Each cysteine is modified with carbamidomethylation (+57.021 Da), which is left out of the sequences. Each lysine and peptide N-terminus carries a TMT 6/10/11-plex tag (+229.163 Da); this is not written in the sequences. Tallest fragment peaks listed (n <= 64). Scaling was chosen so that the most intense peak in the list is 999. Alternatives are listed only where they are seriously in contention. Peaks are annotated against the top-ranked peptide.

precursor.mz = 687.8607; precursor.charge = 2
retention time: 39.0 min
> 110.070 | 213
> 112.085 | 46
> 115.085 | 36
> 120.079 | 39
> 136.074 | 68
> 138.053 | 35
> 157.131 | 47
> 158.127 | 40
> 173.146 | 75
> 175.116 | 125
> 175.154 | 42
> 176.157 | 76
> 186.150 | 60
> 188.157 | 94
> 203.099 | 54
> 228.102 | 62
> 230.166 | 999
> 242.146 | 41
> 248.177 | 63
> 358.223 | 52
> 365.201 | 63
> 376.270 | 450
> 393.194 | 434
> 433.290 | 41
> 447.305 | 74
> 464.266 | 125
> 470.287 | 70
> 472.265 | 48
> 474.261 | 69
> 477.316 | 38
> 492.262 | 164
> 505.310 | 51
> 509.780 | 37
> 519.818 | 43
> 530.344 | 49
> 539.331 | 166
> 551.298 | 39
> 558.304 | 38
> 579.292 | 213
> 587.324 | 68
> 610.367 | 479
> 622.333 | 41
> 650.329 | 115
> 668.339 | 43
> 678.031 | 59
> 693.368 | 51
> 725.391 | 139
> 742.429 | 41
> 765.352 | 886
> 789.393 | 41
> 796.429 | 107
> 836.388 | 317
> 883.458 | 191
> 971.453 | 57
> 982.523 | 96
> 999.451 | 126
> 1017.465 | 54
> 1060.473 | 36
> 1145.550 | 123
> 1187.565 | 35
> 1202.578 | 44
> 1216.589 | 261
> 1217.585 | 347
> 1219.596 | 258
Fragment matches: cleaved tag at 230.166; b(5) at 765.352; y(3) at 610.367; y(1) at 376.270; b(1) at 393.194; b(6) at 836.388; b(3) at 579.292; y(6) at 883.458; y(2) at 539.331; b(2) at 492.262; y(4) at 725.391; b(7) at 999.451; a(2) at 464.266; b(4) at 650.329; y(5) at 796.429; y(7) at 982.523; Imm-Y at 136.074; a(1) at 365.201; a(7) at 971.453; a(4) at 622.333; a(3) at 551.298
Rank 1: M[Dioxidation]VSADAYK - 0.90
Mass error: -14.4 ppm
Bond coverage: 7 of 7
Protein's organism: Mus musculus
Precursor neutral mass: 1373.707 Da
Residues the ladder does not order: none

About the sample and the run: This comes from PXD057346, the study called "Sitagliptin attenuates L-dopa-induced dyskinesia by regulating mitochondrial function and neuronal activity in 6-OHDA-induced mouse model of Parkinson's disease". Sample organism: Mus musculus. Conditions of this sample: run type: fraction series; material: striatum; mixed conditions: vehicle + L-dopa and sitagliptin + L-dopa; fraction: fraction 01. The protein sample was treated with trypsin for digestion. Run on Orbitrap Exploris 240, fragmented with HCD.